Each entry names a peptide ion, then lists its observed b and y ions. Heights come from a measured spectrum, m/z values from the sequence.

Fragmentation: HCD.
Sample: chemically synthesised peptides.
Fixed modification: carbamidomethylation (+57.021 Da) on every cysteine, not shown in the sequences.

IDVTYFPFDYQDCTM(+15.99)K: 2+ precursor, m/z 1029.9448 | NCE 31
147.11 2 y1
229.12 30 b2
294.15 5 y2
328.19 18 b3
395.20 5 y3
429.23 18 b4
555.23 8 y4
592.30 10 b5
660.77 18 y10++
670.25 8 y5
734.30 15 y11++
739.37 5 b6
798.31 10 y6
961.38 16 y7
1076.40 11 y8
1223.47 8 y9
1320.52 100 y10
1467.59 31 y11
1630.66 6 y12
1731.70 2 y13

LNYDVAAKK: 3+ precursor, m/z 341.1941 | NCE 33
147.11 56 y1
173.63 1 y3++
209.14 6 y4++
228.13 34 b2
258.68 6 y5++
275.21 70 y2
316.19 4 y6++
346.24 59 y3
391.20 4 b3
397.72 3 y7++
417.28 100 y4
506.22 5 b4
516.35 57 y5
631.38 68 y6
794.44 10 y7

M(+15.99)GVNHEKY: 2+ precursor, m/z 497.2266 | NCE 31
182.08 100 y1
205.06 43 b2
304.13 60 b3
310.18 57 y2
345.66 6 y5++
395.20 26 y6++
406.69 57 b7++
418.18 11 b4
423.71 14 y7++
439.22 23 y3
555.23 23 b5
576.28 26 y4
684.28 37 b6
690.32 69 y5
789.39 20 y6
812.37 17 b7
846.41 46 y7

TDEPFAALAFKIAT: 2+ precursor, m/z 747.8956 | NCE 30
120.07 17 y1
191.10 19 y2
217.08 100 b2
304.19 3 y3
346.12 42 b3
432.28 29 y4
443.18 12 b4
575.34 26 y11++
579.35 25 y5
590.25 7 b5
596.31 1 b11++
639.86 1 y12++
650.39 30 y6
661.28 12 b6
732.32 14 b7
763.47 20 y7
834.51 21 y8
845.40 10 b8
905.55 19 y9
916.44 10 b9
1052.61 8 y10
1063.51 7 b10
1149.67 21 y11
1191.60 2 b11
1278.71 2 y12
1304.69 7 b12
1375.73 1 b13

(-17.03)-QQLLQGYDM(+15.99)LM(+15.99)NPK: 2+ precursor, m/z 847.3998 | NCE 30
147.11 4 y1
240.10 18 b2
244.17 21 y2
353.18 100 b3
358.21 12 y3
466.27 23 b4
505.24 8 y4
594.32 2 b5
614.77 7 y10++
618.33 5 y5
651.35 14 b6
671.31 4 y11++
765.36 6 y6
880.39 15 y7
1043.45 6 y8
1100.48 58 y9
1228.53 11 y10
1341.62 3 y11

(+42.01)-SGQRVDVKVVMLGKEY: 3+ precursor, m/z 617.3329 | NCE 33
182.08 14 y1
311.12 5 y2
439.22 7 y3
456.75 2 b8++
471.23 6 b4
496.24 18 y4
506.28 46 b9++
533.80 4 y9++
555.82 10 b10++
570.30 5 b5
583.34 8 y10++
609.32 18 y5
685.33 100 b6
706.39 3 b13++
740.36 19 y6
770.44 7 b14++
784.39 60 b7
834.96 3 b15++
839.43 17 y7
912.49 30 b8
938.50 8 y8
1011.56 4 b9
1110.63 2 b10

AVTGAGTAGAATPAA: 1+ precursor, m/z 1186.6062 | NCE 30
258.14 100 y3
329.18 22 b4
400.22 27 b5
457.24 30 b6
558.29 40 y7
629.33 51 y8
686.35 55 b9
757.38 68 b10
828.42 49 b11
929.47 36 b12

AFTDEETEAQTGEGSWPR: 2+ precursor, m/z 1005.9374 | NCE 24
175.12 7 y1
219.11 17 b2
272.17 86 y2
320.16 7 b3
435.19 10 b4
458.25 29 y3
545.28 15 y4
564.23 17 b5
602.30 47 y5
693.27 32 b6
731.35 18 y6
788.37 64 y7
788.85 3 y14++
794.32 20 b7
846.36 4 y15++
889.42 100 y8
896.88 11 y16++
923.36 25 b8
994.40 30 b9
1017.47 79 y9
1088.51 96 y10
1122.46 17 b10
1217.55 51 y11
1223.51 17 b11
1318.60 68 y12
1409.57 9 b13
1447.64 33 y13
1466.59 3 b14
1553.62 3 b15
1576.69 11 y14
1691.71 9 y15
1739.70 4 b16
1792.76 4 y16

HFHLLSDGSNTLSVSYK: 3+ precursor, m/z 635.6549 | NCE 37
147.11 63 y1
211.60 13 b3++
268.14 25 b4++
285.13 78 b2
310.18 38 y2
324.68 17 b5++
368.20 21 b6++
397.21 87 y3
422.19 100 b3
425.71 24 b7++
454.22 21 b8++
496.28 30 y4
535.28 83 b4
583.31 98 y5
648.36 30 b5
696.39 43 y6
735.39 6 b6
797.44 27 y7
850.42 8 b7
911.48 17 y8
994.47 8 b9
998.52 8 y9
1055.54 6 y10
1108.52 5 b10

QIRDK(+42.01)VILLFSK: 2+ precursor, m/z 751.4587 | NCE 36
147.11 33 y1
234.14 86 y2
242.15 3 b2
381.21 50 y3
391.73 36 b6++
398.25 2 b3
448.27 36 b7++
494.30 21 y4
504.81 17 b8++
513.28 8 b4
607.38 9 y5
683.38 12 b5
720.47 3 y6
782.45 62 b6
895.54 91 b7
1008.62 100 b8
1104.67 8 y9
1121.70 73 b9
1268.77 23 b10
1355.80 7 b11

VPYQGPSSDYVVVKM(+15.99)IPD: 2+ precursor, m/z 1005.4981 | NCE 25
197.13 5 b2
231.10 31 y2
344.18 6 y3
360.19 5 b3
488.25 7 b4
491.22 4 y4
545.27 8 b5
619.31 18 y5
718.38 9 y6
760.39 3 b14++
816.39 2 b8
817.45 5 y7
825.91 3 y15++
833.91 32 b15++
890.45 100 b16++
907.44 3 y16++
931.42 7 b9
938.98 7 b17++
955.96 12 y17++
1079.58 3 y9
1094.48 8 b10
1193.55 22 b11
1292.62 28 b12
1391.68 27 b13
1465.72 4 y13
1519.78 7 b14
1522.75 5 y14
1779.90 3 b16

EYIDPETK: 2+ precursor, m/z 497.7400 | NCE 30
147.11 5 y1
237.63 1 y4++
248.16 19 y2
293.11 7 b2
351.69 2 y6++
377.20 3 y3
433.22 2 y7++
474.26 100 y4
589.28 42 y5
702.37 24 y6
865.43 3 y7

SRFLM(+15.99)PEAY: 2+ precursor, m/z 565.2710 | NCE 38
182.08 76 y1
244.14 7 b2
252.65 2 b4++
253.12 18 y2
326.17 18 b5++
374.69 3 b6++
391.21 11 b3
479.21 9 y4
504.29 61 b4
651.33 100 b5
877.42 21 b7
948.46 4 b8

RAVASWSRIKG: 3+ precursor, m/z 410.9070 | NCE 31
204.13 17 y2
228.15 13 b2
280.68 4 y5++
317.22 4 y3
327.21 53 b3
373.72 11 y6++
398.25 78 b4
417.24 9 y7++
452.75 4 y8++
457.75 76 b8++
473.32 11 y4
485.28 75 b5
502.29 4 y9++
514.29 18 b9++
560.35 100 y5
578.34 13 b10++
746.43 37 y6
833.46 16 y7